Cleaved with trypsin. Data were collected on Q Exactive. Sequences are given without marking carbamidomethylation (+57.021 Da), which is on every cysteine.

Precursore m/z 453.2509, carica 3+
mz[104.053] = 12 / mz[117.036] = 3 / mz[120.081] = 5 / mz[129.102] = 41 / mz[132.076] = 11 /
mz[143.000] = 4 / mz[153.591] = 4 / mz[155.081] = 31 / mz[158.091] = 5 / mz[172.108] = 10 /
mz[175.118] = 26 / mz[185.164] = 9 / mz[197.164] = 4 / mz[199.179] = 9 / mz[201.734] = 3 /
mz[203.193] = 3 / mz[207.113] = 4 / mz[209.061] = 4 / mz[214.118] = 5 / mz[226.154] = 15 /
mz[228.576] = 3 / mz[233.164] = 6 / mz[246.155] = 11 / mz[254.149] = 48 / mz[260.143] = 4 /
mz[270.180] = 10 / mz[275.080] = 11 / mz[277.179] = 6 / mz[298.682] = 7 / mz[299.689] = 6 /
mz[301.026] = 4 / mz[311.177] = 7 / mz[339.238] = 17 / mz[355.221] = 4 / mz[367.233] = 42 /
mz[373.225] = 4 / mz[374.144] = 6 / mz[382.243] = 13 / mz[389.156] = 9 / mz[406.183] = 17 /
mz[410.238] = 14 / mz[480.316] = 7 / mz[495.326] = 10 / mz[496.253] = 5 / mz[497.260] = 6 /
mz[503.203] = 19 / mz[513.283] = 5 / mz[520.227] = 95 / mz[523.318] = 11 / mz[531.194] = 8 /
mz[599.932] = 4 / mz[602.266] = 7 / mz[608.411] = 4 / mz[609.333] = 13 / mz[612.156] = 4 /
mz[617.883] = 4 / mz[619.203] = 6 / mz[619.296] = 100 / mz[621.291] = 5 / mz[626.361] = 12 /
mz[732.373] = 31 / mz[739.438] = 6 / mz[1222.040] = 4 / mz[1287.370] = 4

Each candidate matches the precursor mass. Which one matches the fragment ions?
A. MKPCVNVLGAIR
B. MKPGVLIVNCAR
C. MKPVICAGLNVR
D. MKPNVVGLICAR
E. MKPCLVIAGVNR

Best fit: B
b and y ions with a match: 2 for A, 9 for B, 2 for C, 4 for D and 2 for E.

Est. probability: 98%
Fragment ions:
619.30 → y5
520.23 → y4
254.15 → internal PGV
367.23 → internal PGVL
732.37 → y6
155.08 → internal PG
175.12 → y1
503.20 → y4-NH3
406.18 → y3
226.15 → internal KP
382.24 → internal KPGV
609.33 → b6-NH3
104.05 → Imm-M
626.36 → b6
246.16 → y2
275.08 → internal NC
270.18 → internal GVL
389.16 → y3-NH3
480.32 → internal PGVLI
602.27 → y5-NH3
513.28 → b5
158.09 → y1-NH3
214.12 → internal VN
496.25 → b5-NH3
260.14 → b2